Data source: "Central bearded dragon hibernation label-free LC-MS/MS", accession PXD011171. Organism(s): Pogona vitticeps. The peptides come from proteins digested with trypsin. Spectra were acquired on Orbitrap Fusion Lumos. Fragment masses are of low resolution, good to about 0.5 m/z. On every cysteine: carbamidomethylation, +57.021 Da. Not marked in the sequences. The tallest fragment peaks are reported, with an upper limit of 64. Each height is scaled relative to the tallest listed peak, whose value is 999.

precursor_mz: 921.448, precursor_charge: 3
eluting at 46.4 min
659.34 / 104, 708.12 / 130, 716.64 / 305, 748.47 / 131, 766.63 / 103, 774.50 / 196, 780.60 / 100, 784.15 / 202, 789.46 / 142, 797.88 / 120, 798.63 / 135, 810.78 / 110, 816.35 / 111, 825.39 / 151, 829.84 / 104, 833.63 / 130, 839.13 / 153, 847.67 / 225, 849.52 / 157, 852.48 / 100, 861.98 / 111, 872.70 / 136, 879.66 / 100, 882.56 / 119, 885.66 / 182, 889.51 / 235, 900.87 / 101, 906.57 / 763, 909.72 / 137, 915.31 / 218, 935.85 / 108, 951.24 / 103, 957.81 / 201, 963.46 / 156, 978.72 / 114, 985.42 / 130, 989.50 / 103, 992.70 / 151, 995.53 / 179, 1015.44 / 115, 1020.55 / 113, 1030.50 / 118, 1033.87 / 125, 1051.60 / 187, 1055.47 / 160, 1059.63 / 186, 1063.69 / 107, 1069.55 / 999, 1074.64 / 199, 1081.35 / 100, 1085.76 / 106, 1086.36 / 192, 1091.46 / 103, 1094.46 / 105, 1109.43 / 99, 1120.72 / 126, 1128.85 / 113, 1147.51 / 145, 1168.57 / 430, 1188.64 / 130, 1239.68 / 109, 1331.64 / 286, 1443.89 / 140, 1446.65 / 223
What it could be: {"KAGKEFIDGQNQDYVYGTNESLGTK": 0.99}
Elemental formula: C120H184N32O43; Calculated monoisotopic mass: 2761.3195 Da; Matched intensity: 44%; From protein: Reticulon (RTN3, A0ABM5F440); Protein positions: 47-71; Species: Pogona vitticeps
Fragment ions: {"b13++": 716.64, "y7": 748.47, "b7": 774.50, "b14++": 797.88, "b15++": 847.67, "y8": 849.52, "b8": 889.51, "y9": 906.57, "b17++": 957.81, "y19++ or y10-H2O": 1051.60, "y10": 1069.55, "b10": 1074.64, "y11": 1168.57, "b11": 1188.64, "y12": 1331.64, "y13": 1446.65}